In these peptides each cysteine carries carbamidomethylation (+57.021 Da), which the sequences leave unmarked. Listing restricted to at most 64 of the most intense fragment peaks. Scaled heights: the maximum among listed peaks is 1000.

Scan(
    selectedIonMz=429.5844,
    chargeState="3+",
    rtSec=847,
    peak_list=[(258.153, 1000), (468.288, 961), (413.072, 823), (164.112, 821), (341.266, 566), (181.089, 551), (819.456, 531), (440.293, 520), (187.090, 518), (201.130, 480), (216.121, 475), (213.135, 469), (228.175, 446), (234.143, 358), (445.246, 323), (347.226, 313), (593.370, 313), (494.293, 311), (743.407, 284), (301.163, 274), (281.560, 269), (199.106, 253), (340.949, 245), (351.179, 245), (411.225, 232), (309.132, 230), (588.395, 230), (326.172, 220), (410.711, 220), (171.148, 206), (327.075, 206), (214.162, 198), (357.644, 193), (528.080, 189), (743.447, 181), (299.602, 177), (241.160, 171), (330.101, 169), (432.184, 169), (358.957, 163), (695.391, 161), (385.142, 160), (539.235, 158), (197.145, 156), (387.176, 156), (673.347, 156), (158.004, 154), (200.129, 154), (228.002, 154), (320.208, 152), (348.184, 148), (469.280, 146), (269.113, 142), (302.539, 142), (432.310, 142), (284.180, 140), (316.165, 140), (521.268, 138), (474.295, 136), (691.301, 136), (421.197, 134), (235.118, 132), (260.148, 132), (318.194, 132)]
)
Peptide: RTPLPEVFLSK
Posterior probability: 0.99
PTMs: none
Error: -6.2 ppm
Intensity explained: 23%
Measured neutral mass: 1285.731 Da
Order not fixed by the main ion series: R1-T2, P3-L4, P5-V7, S10-K11
Matched peaks:
- 234.143: y(2)
- 347.226: y(3)
- 494.293: y(4)
- 819.456: y(7)
- 258.153: b(2)
- 468.288: b(4)
- 440.293: a(4)
- 673.347: int(PEVFLS)

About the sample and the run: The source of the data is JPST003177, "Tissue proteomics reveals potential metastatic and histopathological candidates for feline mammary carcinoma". Protease: trypsin.